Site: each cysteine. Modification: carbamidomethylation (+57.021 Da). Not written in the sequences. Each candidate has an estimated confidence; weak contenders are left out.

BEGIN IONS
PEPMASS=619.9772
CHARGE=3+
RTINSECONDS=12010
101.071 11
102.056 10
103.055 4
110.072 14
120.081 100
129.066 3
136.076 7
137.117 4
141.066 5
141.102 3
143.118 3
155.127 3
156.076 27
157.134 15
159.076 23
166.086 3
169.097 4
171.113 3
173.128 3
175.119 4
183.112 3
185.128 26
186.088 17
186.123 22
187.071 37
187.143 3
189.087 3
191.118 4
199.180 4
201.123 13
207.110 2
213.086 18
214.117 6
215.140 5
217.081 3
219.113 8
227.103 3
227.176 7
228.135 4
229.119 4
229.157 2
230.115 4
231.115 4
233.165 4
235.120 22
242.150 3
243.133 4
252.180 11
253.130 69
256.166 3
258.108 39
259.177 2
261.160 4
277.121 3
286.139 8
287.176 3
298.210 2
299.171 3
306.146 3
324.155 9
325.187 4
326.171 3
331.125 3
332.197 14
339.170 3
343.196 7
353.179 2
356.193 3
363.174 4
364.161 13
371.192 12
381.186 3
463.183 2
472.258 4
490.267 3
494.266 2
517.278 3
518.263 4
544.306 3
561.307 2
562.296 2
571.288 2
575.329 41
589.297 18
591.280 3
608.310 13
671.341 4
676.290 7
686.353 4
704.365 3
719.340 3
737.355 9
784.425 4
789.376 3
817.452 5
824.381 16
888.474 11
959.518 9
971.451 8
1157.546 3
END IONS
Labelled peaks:
| m/z | ion |
|---|---|
| 101.071 | imm(Q) |
| 102.056 | imm(E) |
| 110.072 | imm(H) |
| 120.081 | imm(F) |
| 143.118 | internal LG-CO |
| 156.076 | y1 |
| 157.134 | internal AL-CO |
| 159.076 | a2 |
| 171.113 | internal LG |
| 185.128 | internal AL |
| 186.088 | internal GQ |
| 187.071 | b2 |
| 189.087 | internal SE-CO |
| 191.118 | internal FA-CO |
| 217.081 | internal SE |
| 219.113 | internal FA |
| 228.135 | internal NL |
| 230.115 | a3 |
| 233.165 | internal LF-CO |
| 235.120 | y2-H2O |
| 242.150 | internal LQ |
| 253.130 | y2 |
| 256.166 | internal AAL |
| 258.108 | b3 |
| 261.160 | internal LF |
| 299.171 | internal LGQ |
| 331.125 | internal SEN |
| 332.197 | internal ALF |
| 343.196 | a4 |
| 353.179 | b4-H2O |
| 356.193 | internal NLQ |
| 363.174 | y3-H2O |
| 364.161 | y3-NH3 |
| 371.192 | b4 |
| 381.186 | y3 |
| 490.267 | a5 |
| 494.266 | y4 |
| 518.263 | b5 |
| 571.288 | b6-H2O |
| 589.297 | b6 |
| 591.280 | y5-NH3 |
| 608.310 | y5 |
| 719.340 | y6-H2O |
| 737.355 | y6 |
| 824.381 | y7 |
| 971.451 | y8 |
Best candidate: N(+0.98)AALFALGQFSENLQPH
Match confidence: 0.99
Lower-ranked matches: none close
Modifications: deamidation on N1
Monoisotopic mass: 1856.9057 Da
Share of listed intensity explained: 66%
Bond coverage: 13 of 16
Source protein: Importin-4 (IPO4, Q8TEX9)
Protein positions: 412-428
Precursor neutral mass: 1856.910 Da
Order not fixed by the main ion series: N1-A2, L7-Q9

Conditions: The specimen is from Homo sapiens. The sample: material: formalin-fixed paraffin-embedded tumor tissue; clinical group: diffuse large B-cell lymphoma; mixed: patient tumor and super-SILAC cell line standard; extract: tryptic peptides, strong anion exchange fractionation. Fragmentation type: HCD.